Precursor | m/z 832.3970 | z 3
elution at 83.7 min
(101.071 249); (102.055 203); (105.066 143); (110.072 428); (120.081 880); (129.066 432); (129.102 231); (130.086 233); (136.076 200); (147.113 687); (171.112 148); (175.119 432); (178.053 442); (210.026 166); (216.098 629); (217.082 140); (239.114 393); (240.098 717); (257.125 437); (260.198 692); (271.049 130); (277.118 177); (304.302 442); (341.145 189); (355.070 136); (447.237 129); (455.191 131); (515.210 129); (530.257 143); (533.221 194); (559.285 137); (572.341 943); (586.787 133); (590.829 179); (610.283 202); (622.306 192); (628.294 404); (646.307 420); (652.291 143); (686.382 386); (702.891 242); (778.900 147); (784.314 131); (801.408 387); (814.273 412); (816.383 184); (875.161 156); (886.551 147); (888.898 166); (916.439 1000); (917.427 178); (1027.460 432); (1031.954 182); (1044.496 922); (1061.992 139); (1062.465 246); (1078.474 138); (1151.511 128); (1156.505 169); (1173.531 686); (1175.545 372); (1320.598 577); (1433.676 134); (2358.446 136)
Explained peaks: y1 = 147.113, y2 = 260.198, y5 = 572.341, y6 = 686.382, y7 = 801.408, y8 = 916.439, y9 = 1044.496, y10 = 1173.531, y11 = 1320.598, y12 = 1433.676, b2 = 216.098, b5 = 533.221, b6 = 646.307, b10 = 1062.465, b11 = 1175.545, y1-H2O = 129.102, y1-NH3 = 130.086, y9-NH3 = 1027.460, y10-NH3 = 1156.505, y11-NH3^2+ = 652.291, y14-NH3^2+ = 816.383, b5-H2O = 515.210, b6-H2O = 628.294, int(DT) = 217.082, int(FE) = 277.118, Q immonium = 101.071, E immonium = 102.055, F immonium = 120.081
Best hit: SQDTTISNSQLFEQDDNPSQIK [99%]
Calculated monoisotopic mass: 2494.1460 Da | Precursor error: +9.3 ppm | Bonds covered: 13 of 21 | Protein: Zinc finger protein 222 (ZNF222, Q9UK12) | Location: 83-104 | Neutral mass: 2494.169 Da | Residues the ladder does not order: S1-Q2, D3-T5, S7-Q10, P18-Q20

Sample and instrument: Sample from Homo sapiens. The sample: strain: U2OS; material: cells; method: Q Exactive HF. Protease used: trypsin. Tandem mass spectra were obtained by HCD.